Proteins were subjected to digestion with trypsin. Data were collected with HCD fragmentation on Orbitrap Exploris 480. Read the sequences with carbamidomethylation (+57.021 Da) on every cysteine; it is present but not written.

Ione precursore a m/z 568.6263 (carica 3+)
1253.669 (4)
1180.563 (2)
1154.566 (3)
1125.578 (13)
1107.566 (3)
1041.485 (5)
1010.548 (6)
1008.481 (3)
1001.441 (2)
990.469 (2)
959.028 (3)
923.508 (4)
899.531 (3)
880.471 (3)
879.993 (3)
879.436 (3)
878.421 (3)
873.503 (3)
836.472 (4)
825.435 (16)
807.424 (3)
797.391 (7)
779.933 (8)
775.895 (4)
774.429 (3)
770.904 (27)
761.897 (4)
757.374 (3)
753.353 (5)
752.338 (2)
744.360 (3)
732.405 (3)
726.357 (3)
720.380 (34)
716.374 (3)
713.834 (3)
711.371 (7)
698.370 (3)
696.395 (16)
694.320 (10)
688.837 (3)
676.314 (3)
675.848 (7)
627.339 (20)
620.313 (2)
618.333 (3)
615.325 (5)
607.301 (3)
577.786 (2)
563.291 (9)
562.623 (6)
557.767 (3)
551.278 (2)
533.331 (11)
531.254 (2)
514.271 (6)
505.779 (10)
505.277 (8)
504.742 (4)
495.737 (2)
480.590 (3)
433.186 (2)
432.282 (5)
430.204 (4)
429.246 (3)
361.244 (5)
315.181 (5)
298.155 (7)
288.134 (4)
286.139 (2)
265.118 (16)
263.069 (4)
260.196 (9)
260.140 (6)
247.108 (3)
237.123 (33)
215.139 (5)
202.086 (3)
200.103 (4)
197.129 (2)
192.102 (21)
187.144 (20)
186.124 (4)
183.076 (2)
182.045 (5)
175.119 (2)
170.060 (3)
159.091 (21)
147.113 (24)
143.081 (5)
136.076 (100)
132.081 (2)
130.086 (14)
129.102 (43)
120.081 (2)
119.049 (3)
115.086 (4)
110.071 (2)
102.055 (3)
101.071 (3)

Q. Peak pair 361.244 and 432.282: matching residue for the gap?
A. Spacing 71.038 -> alanine (A), residue mass 71.037.

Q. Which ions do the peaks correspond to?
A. 102.055 [immonium E]; 129.102 [y1-H2O]; 130.086 [y1-NH3]; 136.076 [immonium Y]; 147.113 [y1]; 159.091 [immonium W]; 186.124 [GK internal]; 187.144 [TL-CO internal]; 197.129 [TL-H2O internal]; 215.139 [TL internal]; 237.123 [a2]; 247.108 [b2-H2O]; 260.140 [TW-CO internal]; 260.196 [y2]; 265.118 [b2]; 288.134 [TW internal]; 315.181 [WK internal]; 361.244 [y3]; 429.246 [KDGK internal]; 432.282 [y4]; 433.186 [b3-H2O]; 480.590 [y12+++]; 495.737 [b8-H2O++]; 504.742 [b8++]; 505.779 [y9++]; 514.271 [y13+++]; 531.254 [TWKD internal]; 533.331 [y5]; 562.623 [p-H2O+++]; 563.291 [y10++]; 618.333 [y11-H2O++]; 627.339 [y11++]; 676.314 [b5-H2O]; 694.320 [b5]; 696.395 [y6]; 711.371 [y12-H2O++]; 713.834 [b12-H2O++]; 720.380 [y12++]; 761.897 [y13-H2O++]; 770.904 [y13++]; 807.424 [y7-H2O]; 825.435 [y7]; 879.436 [b7]; 990.469 [b8-H2O]; 1008.481 [b8]; 1010.548 [y9]; 1107.566 [y10-H2O]; 1125.578 [y10]; 1253.669 [y11]

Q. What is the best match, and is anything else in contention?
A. YTWKDGKEYTATLK
Confidence in the match: 0.99